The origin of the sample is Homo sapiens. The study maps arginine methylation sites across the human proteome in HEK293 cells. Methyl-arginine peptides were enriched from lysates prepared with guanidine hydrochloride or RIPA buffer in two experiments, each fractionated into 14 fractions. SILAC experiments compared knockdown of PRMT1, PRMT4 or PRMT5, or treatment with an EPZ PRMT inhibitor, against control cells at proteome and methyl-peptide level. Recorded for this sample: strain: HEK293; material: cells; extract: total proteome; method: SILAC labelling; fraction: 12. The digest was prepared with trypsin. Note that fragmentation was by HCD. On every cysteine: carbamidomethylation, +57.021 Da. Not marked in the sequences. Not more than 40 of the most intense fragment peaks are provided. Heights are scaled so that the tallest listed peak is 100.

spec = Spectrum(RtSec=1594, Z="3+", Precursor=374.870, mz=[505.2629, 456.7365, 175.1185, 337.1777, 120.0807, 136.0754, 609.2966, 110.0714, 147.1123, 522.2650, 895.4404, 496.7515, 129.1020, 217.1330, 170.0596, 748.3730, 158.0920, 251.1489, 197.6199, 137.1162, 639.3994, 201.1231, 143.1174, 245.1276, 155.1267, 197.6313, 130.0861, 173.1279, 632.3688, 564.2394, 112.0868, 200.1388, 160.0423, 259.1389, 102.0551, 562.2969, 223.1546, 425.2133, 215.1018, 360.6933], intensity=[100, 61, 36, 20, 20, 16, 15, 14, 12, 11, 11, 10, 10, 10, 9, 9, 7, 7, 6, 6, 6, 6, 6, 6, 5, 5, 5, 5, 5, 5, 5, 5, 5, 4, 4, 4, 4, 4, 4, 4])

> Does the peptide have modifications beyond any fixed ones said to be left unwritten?
No, none.

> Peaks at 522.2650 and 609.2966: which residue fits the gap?
Peak-to-peak difference 87.0316; matches serine (S), residue mass 87.0320.

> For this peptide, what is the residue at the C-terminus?
Arginine (R)

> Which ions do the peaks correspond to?
505.2629 [y8++] | 456.7365 [y7++] | 175.1185 [y1] | 337.1777 [y8+++] | 120.0807 [imm F] | 136.0754 [imm Y] | 609.2966 [y5] | 522.2650 [y4] | 895.4404 [y7-NH3] | 496.7515 [y8-NH3++] | 217.1330 [internal PF-CO] | 748.3730 [y6-NH3] | 158.0920 [y1-NH3] | 245.1276 [internal PF] | 112.0868 [imm R-NH3] | 425.2133 [y3]

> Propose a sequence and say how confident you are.
- IPFRSPYSR - very likely